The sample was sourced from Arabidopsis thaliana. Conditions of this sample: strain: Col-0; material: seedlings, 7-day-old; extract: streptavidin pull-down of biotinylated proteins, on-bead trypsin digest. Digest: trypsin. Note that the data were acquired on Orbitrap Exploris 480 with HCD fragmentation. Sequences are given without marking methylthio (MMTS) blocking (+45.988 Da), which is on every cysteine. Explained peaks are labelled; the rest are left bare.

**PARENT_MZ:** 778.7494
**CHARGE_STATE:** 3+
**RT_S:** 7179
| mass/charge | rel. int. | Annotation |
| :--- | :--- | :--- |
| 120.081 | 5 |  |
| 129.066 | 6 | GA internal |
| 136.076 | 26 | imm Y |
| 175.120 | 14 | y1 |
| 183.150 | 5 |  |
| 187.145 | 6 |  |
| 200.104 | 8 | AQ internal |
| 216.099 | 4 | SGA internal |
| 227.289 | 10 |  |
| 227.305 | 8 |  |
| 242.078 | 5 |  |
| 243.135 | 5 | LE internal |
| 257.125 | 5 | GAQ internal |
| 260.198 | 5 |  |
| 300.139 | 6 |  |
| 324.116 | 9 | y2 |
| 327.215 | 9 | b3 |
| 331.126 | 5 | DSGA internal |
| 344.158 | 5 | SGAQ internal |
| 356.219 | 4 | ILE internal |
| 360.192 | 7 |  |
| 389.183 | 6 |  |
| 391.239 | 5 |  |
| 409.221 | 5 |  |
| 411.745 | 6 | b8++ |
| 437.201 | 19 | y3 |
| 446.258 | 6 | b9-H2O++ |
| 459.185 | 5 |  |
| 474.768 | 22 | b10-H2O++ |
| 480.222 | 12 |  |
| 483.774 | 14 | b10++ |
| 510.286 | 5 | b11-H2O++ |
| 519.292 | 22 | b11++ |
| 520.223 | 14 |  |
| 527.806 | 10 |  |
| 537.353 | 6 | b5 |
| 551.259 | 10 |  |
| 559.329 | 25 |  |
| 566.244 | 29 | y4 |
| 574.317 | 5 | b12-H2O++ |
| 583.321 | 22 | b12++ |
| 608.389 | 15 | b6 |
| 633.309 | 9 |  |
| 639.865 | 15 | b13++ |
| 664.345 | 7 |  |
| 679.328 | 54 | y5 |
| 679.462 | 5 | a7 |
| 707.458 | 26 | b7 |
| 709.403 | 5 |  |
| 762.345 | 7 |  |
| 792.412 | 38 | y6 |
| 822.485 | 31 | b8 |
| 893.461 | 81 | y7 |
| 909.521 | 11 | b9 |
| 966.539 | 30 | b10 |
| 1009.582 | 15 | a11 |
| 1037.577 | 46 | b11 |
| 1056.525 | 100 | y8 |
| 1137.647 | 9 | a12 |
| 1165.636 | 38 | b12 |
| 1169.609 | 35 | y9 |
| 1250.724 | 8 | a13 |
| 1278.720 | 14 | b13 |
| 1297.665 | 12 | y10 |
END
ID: IGRPIAVDSGAQLYTILELCR - firm, 99%
Elemental formula: C102H172N28O30S2; Theoretical neutral mass: 2333.2236 Da; Bond coverage: 17 of 20; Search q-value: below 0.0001; Species: Arabidopsis thaliana; Neutral mass: 2333.226 Da; Stretches of unproven order: I1-R3, P4-I5